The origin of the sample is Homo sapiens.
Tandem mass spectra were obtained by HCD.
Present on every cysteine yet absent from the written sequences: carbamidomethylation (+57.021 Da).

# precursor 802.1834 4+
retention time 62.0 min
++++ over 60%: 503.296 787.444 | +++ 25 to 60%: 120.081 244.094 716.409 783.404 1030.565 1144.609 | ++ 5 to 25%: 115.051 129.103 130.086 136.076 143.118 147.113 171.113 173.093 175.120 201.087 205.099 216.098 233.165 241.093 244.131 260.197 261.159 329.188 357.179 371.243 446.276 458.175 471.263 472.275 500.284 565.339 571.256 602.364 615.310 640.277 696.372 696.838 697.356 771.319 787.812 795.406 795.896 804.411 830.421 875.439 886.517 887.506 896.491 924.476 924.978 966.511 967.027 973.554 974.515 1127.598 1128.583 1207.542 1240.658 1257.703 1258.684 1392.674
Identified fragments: 175.120 y1+ +R; 446.276 y4+ +GTL; 503.296 y5+ +G; 602.364 y6+ +V; 716.409 y7+ +N; 787.444 y8+ +A; 886.517 y9+ +V; 973.554 y10+ +S; 1030.565 y11+ +G; 1144.609 y12+ +N; 1257.703 y13+ +I; 371.243 y3-H2O+; 1127.598 y12-NH3+; 1240.658 y13-NH3+; 795.896 b15-H2O++; 966.511 b19-NH3++; 115.051 GG internal; 143.118 GI-CO internal; 171.113 GI internal; 173.093 TA internal; 216.098 GGT internal; 233.165 FL-CO internal; 244.131 TAA internal; 261.159 FL internal; 120.081 immonium F
Suggested sequence: GELCLSMASFLKGITAAVVINGSVANVGGTLR (90%)
Mods: only the fixed ones
Elemental formula: C139H237N39O43S2
Calculated mass: 3204.6999 Da
Intensity explained: 53%
Bond coverage: 11 of 31
From protein: Acyl-coenzyme A thioesterase 1 (ACOT1, Q86TX2)
Protein positions: 235-266
Protein's organism: Homo sapiens